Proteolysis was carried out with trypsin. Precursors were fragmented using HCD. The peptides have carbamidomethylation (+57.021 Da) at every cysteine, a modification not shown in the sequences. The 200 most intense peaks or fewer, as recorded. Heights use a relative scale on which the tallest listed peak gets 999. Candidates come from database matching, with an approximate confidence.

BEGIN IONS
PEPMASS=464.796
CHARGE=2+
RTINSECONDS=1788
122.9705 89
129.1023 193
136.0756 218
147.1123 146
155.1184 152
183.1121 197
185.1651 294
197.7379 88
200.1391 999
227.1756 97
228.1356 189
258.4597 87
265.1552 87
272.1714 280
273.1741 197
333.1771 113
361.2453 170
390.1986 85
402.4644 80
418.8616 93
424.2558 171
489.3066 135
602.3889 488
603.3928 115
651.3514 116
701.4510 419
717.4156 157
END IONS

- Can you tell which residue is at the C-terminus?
  Lysine, symbol K.

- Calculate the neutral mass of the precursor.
  Subtract 1.00728 from the m/z and multiply the result by 2: 927.577 Da.

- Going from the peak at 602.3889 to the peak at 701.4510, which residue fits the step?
  The interval measures 99.0621 and matches valine (V), residue mass 99.0684.

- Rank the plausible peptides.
    NLVLQTIK (0.99)

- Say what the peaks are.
  129.1023 → y1-H2O+
147.1123 → y1+
200.1391 → a2+
228.1356 → b2+
361.2453 → y3+
489.3066 → y4+
602.3889 → y5+
603.3928 → y5+ 13C
701.4510 → y6+